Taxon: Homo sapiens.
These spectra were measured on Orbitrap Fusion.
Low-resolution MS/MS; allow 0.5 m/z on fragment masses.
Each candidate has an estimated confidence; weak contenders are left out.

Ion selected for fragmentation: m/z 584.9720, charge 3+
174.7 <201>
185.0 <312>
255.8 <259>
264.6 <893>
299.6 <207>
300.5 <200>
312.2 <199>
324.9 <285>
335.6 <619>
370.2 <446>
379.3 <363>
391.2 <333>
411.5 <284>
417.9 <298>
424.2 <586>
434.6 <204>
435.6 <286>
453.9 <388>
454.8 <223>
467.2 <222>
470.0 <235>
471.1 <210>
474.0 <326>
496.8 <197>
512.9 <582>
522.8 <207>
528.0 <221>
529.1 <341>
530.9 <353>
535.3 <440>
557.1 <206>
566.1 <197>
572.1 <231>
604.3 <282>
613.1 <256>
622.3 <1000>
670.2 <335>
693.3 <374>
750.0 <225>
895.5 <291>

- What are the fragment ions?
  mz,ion
185.0,y1
264.6,b4^2+
335.6,b6^2+
379.3,b7^2+
391.2,b3
424.2,y4
530.9,b10^2+
566.1,b11^2+
604.3,y6-H2O or y13-H2O^2+
613.1,y13^2+
622.3,y6
670.2,b6
693.3,y7
895.5,y9

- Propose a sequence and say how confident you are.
  1. R[Label:13C(6)15N(4)]SHHAASTTTAPTPAAR[Label:13C(6)15N(4)] (0.99)